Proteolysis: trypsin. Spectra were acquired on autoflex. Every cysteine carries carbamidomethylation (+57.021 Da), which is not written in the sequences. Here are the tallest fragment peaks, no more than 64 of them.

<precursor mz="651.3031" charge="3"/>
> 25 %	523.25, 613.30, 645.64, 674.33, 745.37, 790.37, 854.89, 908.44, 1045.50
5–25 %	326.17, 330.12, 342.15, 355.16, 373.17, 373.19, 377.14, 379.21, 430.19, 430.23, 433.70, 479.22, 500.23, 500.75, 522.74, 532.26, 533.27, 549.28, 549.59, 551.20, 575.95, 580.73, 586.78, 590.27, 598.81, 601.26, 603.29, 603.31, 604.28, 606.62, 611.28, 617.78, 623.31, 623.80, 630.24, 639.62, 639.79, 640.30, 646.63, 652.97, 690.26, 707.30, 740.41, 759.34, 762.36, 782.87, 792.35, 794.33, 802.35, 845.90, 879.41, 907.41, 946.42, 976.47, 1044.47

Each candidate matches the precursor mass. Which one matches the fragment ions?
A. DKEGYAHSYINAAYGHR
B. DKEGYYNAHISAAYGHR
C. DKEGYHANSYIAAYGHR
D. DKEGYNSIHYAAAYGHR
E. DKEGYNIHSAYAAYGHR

D, peptide DKEGYNSIHYAAAYGHR. Match counts for b and y ions: 9 for A, 9 for B, 9 for C, 21 for D and 15 for E.

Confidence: high, 99%
Explained peaks:
355.16,b3-18
373.17,b3
373.19,y7^2
430.19,b4
522.74,b9^2
523.25,y9^2
532.26,y4
603.31,y5
604.28,b10^2
623.31,y11^2
639.79,b11^2
645.64,precursor-17^3
674.33,y6
690.26,b6-17
707.30,b6
745.37,y7
790.37,y14^2
792.35,b14^2
794.33,b7
845.90,y15-18^2
854.89,y15^2
879.41,a8
907.41,b8
908.44,y8
1044.47,b9
1045.50,y9